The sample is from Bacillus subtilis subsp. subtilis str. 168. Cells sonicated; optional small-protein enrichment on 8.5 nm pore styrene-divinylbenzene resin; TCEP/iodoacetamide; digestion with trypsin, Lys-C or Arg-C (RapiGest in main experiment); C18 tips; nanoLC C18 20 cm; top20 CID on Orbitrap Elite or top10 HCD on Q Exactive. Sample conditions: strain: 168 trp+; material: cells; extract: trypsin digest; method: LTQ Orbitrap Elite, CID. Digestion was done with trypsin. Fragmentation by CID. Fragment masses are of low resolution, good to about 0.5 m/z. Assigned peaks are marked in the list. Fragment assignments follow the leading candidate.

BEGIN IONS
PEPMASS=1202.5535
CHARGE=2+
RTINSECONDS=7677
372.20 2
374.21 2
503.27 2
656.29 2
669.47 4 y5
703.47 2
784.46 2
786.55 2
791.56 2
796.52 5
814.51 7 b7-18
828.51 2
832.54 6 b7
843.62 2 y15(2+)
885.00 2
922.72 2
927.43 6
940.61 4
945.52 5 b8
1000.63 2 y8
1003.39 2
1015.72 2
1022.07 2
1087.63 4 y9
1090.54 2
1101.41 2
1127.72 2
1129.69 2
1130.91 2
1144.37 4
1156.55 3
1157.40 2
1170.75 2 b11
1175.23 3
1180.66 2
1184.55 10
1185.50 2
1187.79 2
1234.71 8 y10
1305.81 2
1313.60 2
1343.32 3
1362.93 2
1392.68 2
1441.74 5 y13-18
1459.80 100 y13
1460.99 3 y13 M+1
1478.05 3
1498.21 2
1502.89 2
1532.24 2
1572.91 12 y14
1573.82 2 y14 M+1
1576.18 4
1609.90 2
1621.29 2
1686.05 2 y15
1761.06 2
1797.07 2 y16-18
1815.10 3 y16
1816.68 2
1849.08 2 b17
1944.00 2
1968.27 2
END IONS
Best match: EMTVEELLPGAFSSEDLHDER [0.99]
PTMs: none | Chemical formula: C102H158N26O39S | Monoisotopic mass: 2403.0900 Da | Mass error: +1.0 ppm | Intensity explained: 61% | Backbone bonds with an ion: 9 of 20 | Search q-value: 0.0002 | Residues the ladder does not order: E1-E5, P9-A11, S14-D16, H18-R21